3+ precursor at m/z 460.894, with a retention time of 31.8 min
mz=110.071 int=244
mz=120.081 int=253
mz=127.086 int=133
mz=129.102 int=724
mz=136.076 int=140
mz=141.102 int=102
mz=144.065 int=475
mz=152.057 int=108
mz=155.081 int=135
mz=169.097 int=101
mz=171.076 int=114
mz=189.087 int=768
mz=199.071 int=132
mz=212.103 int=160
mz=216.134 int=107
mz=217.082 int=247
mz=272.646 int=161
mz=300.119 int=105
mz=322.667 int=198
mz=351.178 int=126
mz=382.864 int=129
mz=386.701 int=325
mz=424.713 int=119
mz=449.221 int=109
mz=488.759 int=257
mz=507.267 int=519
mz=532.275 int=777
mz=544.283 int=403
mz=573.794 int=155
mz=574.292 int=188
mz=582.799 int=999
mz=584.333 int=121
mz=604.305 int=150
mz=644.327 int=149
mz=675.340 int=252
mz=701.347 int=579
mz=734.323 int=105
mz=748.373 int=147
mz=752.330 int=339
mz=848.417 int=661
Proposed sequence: DTTSKFGHGRFQ 0.99
Formula: C60H89N19O19
Share of listed intensity explained: 60%
Bonds covered: 7 of 11
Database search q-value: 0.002
Neutral mass: 1379.660 Da
Residues the ladder does not order: D1-T2, G9-Q12
Assignments:
mz=110.071 int=244 H immonium
mz=120.081 int=253 F immonium
mz=127.086 int=133 ?
mz=129.102 int=724 ?
mz=136.076 int=140 ?
mz=141.102 int=102 ?
mz=144.065 int=475 ?
mz=152.057 int=108 ?
mz=155.081 int=135 ?
mz=169.097 int=101 ?
mz=171.076 int=114 ?
mz=189.087 int=768 a2
mz=199.071 int=132 b2-H2O
mz=212.103 int=160 ?
mz=216.134 int=107 int SK
mz=217.082 int=247 b2
mz=272.646 int=161 ?
mz=300.119 int=105 b3-H2O
mz=322.667 int=198 y5++
mz=351.178 int=126 y6++
mz=382.864 int=129 ?
mz=386.701 int=325 ?
mz=424.713 int=119 y7++
mz=449.221 int=109 ?
mz=488.759 int=257 y8++
mz=507.267 int=519 y4
mz=532.275 int=777 y9++
mz=544.283 int=403 ?
mz=573.794 int=155 y10-H2O++
mz=574.292 int=188 y10-H2O++ M+1
mz=582.799 int=999 y10++
mz=584.333 int=121 ?
mz=604.305 int=150 ?
mz=644.327 int=149 y5
mz=675.340 int=252 ?
mz=701.347 int=579 y6
mz=734.323 int=105 ?
mz=748.373 int=147 ?
mz=752.330 int=339 ?
mz=848.417 int=661 y7

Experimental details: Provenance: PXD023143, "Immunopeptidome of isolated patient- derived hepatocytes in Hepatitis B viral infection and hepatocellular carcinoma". Sampled organism(s): Homo sapiens. Sample conditions: extract: HLA-I bound peptides (immunoprecipitation). No protease was used to prepare these peptides. Which instrument and fragmentation? Orbitrap Fusion Lumos and HCD.